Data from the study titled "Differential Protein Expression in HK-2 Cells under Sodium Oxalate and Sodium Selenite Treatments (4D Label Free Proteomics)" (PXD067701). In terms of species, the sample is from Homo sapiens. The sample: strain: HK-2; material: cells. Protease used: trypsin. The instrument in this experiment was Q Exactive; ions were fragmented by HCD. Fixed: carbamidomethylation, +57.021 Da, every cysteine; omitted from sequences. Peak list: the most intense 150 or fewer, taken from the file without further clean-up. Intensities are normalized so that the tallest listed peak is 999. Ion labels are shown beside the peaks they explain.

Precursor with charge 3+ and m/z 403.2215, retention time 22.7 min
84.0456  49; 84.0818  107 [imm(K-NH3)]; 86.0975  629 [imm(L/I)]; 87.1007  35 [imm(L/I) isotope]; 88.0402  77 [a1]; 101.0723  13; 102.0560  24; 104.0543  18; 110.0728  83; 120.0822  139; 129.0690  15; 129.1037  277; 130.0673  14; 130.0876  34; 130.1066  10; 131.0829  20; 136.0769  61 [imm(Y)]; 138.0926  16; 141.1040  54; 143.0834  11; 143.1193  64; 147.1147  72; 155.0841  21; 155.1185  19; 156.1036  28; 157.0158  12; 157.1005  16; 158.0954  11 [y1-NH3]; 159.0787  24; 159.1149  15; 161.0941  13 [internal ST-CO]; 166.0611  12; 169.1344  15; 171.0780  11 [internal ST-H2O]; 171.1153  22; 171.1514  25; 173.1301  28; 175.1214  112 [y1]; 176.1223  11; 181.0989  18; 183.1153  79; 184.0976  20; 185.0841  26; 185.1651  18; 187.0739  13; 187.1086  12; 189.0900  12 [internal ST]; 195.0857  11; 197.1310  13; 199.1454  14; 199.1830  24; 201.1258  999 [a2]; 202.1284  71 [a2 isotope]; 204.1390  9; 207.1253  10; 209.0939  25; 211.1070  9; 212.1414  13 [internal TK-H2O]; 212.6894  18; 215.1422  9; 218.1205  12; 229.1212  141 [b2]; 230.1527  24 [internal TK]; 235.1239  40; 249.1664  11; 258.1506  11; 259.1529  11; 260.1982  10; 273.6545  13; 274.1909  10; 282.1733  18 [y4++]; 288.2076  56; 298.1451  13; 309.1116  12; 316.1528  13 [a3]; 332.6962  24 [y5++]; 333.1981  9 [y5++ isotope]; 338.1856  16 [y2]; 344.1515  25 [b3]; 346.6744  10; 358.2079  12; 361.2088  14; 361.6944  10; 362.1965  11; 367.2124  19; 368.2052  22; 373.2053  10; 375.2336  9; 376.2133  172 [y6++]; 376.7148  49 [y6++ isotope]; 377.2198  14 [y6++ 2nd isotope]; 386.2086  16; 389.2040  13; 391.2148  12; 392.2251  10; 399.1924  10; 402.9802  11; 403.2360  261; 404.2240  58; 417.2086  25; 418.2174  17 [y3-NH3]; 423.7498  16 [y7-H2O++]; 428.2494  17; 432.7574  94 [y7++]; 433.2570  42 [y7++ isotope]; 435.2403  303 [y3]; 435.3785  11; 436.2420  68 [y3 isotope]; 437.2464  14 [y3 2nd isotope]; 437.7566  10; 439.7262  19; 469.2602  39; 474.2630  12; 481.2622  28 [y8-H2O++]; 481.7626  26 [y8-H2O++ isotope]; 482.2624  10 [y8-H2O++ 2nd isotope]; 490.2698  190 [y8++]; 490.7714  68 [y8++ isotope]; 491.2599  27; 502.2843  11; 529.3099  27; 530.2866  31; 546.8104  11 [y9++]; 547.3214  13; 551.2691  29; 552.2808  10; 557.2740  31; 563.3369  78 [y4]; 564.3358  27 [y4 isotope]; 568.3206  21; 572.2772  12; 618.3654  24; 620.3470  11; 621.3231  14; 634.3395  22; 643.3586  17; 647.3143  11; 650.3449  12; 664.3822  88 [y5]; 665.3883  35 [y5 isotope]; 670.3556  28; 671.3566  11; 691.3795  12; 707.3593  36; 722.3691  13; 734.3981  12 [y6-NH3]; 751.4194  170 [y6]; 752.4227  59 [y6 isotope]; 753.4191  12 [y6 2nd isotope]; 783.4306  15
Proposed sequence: DLDLSTKPYR [99%]
PTMs: none | Calculated monoisotopic mass: 1206.6245 Da | Error: +15.1 ppm | Intensity explained: 59% | Bond coverage: 9 of 9 | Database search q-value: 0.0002 | Measured neutral mass: 1206.643 Da